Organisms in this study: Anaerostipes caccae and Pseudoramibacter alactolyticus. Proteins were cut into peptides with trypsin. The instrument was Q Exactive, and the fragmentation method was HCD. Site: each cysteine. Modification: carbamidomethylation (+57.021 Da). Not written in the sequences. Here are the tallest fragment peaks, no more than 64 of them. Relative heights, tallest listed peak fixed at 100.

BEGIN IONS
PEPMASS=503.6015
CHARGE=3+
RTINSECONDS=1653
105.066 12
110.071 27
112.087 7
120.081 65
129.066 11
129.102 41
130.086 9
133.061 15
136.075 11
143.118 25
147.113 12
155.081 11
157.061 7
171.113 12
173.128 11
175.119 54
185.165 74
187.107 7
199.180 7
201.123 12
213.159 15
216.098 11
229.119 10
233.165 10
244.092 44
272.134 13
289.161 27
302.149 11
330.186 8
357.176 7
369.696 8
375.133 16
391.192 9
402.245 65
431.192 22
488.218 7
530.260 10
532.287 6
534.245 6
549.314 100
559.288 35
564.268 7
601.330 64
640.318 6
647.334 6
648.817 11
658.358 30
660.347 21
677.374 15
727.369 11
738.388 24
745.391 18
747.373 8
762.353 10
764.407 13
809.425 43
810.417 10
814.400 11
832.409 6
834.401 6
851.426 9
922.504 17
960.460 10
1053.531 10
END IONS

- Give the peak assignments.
  175.119	y1 +R
391.192	y3 +TD
601.330	y5 +PL
738.388	y6 +H
369.696	y6 2+
809.425	y7 +A
922.504	y8 +I
1053.531	y9 +M
648.817	y11 2+ +DQ
213.159	b2 +VI
272.134	y2-H2O
640.318	y11-NH3 2+
185.165	a2
357.176	int(IDQ)
375.133	int(DQM)
488.218	int(IDQM)
110.071	imm(H)
112.087	imm(R-NH3)

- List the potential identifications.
  VIDQMIAHPLTDR
Estimated confidence: almost certain